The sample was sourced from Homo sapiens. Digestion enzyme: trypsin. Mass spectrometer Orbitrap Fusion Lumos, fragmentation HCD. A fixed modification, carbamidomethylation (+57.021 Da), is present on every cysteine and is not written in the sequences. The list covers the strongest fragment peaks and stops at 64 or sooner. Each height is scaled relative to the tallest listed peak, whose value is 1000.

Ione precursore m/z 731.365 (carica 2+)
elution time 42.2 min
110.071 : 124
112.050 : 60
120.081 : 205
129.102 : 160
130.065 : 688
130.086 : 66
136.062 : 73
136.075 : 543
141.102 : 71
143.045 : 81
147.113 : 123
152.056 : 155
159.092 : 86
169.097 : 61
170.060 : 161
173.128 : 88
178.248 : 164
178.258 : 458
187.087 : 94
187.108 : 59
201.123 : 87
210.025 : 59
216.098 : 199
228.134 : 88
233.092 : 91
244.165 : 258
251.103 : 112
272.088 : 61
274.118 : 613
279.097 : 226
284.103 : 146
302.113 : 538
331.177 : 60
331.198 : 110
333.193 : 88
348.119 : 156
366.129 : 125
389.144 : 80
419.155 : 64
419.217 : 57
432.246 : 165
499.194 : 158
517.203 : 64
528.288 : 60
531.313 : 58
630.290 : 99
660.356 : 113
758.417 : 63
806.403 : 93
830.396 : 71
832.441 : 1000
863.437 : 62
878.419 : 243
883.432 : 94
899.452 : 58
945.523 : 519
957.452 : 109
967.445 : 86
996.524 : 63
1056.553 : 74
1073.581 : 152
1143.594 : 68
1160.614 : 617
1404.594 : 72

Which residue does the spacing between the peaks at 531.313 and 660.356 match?
The observed gap, 129.043, agrees with the residue mass of glutamate (E), 129.043.

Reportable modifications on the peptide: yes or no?
Negative.

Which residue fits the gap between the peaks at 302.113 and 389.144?
The separation is 87.031, consistent with serine (S) at residue mass 87.032.

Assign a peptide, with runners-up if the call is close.
DWSQITAEVTSPK
Match confidence: 99%
Runners-up: none

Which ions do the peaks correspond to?
y1 147.113; y2 244.165; y3 331.198; y4 432.246; y5 531.313; y6 660.356; y8 832.441; y9 945.523; y10 1073.581; y11 1160.614; b2 302.113; b3 389.144; b4 517.203; b5 630.290; y1-H2O 129.102; y1-NH3 130.086; y10-NH3 1056.553; y10-H2O++ 528.288; y11-NH3 1143.594; b2-H2O 284.103; b4-H2O 499.194; a2 274.118; int(VT-CO) 173.128; int(VT) 201.123; int(SQ) 216.098; Imm-W 159.092

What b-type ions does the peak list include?
b2, b3, b4 and b5.

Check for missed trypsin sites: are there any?
None were missed.